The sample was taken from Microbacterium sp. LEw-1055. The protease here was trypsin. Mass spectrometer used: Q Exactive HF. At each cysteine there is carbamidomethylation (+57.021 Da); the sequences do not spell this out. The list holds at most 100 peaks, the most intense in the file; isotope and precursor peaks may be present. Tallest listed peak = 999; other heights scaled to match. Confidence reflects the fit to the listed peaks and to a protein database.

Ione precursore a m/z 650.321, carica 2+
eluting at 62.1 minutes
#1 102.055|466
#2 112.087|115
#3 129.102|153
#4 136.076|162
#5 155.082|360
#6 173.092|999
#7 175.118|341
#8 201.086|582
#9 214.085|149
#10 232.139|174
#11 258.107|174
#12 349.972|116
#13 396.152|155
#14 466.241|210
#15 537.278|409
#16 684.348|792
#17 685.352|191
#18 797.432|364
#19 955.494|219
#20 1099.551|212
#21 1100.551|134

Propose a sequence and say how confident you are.
* AEGSGTIFAAYGR, almost certain

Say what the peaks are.
102.055 imm. E | 112.087 imm. R-NH3 | 136.076 imm. Y | 173.092 a2 | 175.118 y1 | 201.086 b2 | 232.139 y2 | 258.107 b3 | 466.241 y4 | 537.278 y5 | 684.348 y6 | 685.352 y6+i | 797.432 y7 | 955.494 y9 | 1099.551 y11 | 1100.551 y11+i

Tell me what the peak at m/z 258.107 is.
For m/z 258.107, the assignment is b3: the first 3 residues (AEG), charge 1+.

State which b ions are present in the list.
b2 and b3.

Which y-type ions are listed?
y1, y2, y4, y5, y6, y7, y9 and y11.